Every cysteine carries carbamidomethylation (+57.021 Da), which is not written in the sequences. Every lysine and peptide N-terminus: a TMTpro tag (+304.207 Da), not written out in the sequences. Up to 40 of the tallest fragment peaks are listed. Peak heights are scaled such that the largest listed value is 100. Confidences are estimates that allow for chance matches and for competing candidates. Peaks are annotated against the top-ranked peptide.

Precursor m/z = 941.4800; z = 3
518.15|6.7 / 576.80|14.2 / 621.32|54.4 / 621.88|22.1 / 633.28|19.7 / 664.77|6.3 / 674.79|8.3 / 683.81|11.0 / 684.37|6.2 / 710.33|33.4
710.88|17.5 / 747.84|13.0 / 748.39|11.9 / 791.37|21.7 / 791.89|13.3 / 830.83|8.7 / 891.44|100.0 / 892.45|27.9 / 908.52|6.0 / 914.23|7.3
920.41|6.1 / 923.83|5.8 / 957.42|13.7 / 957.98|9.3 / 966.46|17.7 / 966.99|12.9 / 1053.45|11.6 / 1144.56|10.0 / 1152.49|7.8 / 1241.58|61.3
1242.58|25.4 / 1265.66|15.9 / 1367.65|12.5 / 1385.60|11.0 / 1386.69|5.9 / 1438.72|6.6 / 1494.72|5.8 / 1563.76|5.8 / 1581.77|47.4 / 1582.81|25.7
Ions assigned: [(891.44, "y8"), (1144.56, "y11 +PGV"), (1241.58, "y12 +P"), (621.32, "y12 2+"), (664.77, "y13 2+ +S"), (1385.60, "y14 +G"), (1053.45, "b7"), (1152.49, "b8 +V"), (576.80, "b8 2+"), (1265.66, "b9 +I"), (633.28, "b9 2+"), (683.81, "b10 2+ +T"), (1494.72, "b12 +AG"), (747.84, "b12 2+"), (1581.77, "b13 +S"), (791.37, "b13 2+"), (966.46, "b17 2+"), (518.15, "y4-NH3"), (1367.65, "y14-H2O"), (1438.72, "y15-H2O"), (1563.76, "b13-H2O"), (830.83, "b14-H2O 2+"), (957.42, "b17-H2O 2+"), (710.33, "a4"), (892.45, "y8 isotope"), (1242.58, "y12 isotope"), (1386.69, "y14 isotope"), (1582.81, "b13 isotope")]
Possible sequences:
1) FNDGDTVVITAGSPPGVPGTTNM[Oxidation]VR, probability 85%
2) anything else, probability 15%
Molecular formula: C115[13C]7H197N31[15N]2O41S
Matched intensity: 83%
Bonds covered: 9 of 24
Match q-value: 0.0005
Protein match: Pyruvate kinase (KY5_5549c, A0A291QGB3)
Order not fixed by the main ion series: F1-V7, P15-V17, P18-R25

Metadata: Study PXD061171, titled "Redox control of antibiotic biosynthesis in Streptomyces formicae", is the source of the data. The sample analysed here came from Streptomyces formicae. The peptides come from proteins digested with trypsin. How were the spectra acquired? On Orbitrap Eclipse, using CID. The fragment scans are low resolution (about ±0.5 m/z).